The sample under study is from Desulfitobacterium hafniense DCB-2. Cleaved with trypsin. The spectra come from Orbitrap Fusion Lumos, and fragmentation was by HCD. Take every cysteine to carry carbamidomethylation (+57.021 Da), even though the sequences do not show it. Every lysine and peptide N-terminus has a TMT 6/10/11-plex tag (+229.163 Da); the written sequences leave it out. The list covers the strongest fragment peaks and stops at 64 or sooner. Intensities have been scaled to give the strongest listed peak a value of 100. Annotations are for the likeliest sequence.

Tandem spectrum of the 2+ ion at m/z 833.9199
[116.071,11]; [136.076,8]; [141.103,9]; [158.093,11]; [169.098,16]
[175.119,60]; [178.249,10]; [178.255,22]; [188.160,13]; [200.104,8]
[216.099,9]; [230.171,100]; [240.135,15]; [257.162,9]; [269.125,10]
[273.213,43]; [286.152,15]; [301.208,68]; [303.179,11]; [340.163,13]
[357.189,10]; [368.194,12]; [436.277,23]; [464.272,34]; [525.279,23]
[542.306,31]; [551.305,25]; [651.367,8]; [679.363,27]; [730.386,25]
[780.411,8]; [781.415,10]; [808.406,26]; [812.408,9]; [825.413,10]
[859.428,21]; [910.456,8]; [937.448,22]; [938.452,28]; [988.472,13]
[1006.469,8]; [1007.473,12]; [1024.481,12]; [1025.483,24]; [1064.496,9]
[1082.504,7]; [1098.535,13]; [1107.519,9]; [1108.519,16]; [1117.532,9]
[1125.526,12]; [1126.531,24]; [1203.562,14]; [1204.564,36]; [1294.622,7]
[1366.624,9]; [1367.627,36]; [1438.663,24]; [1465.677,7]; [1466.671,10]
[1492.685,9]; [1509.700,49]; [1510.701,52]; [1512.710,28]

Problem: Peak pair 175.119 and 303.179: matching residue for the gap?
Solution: A difference of 128.060 is observed; it matches glutamine (Q), residue mass 128.059.

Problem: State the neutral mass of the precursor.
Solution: The value is 1665.825 Da, the product of (m/z − 1.00728) and 2.

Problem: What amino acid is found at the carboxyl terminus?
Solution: Arginine (R)

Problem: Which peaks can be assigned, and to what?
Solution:
175.119 y1
303.179 y2
542.306 y5
730.386 y7
859.428 y8
988.472 y9
1203.562 y11
1366.624 y12
301.208 b1
464.272 b2
551.305 b3
679.363 b4
808.406 b5
937.448 b6
1024.481 b7
1125.526 b8
158.093 y1-17
286.152 y2-17
357.189 y3-17
525.279 y5-17
1006.469 b7-18
1107.519 b8-18
1204.564 b9-18
273.213 a1
436.277 a2
651.367 a4
780.411 a5
141.103 internal PA-28
169.098 internal PA
200.104 internal AQ
216.099 internal SQ
240.135 internal PAA
368.194 internal PAAQ
136.076 Imm-Y
230.171 tag ion

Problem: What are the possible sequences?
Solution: AYSQEESTPAAQR, 99%

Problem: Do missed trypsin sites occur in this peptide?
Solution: None present.

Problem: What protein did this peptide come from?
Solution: Ribosomal protein uS12 methylthiotransferase RimO (rimO, Q24W37), residues 337 to 349.

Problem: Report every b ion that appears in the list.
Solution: b1, b2, b3, b4, b5, b6, b7 and b8.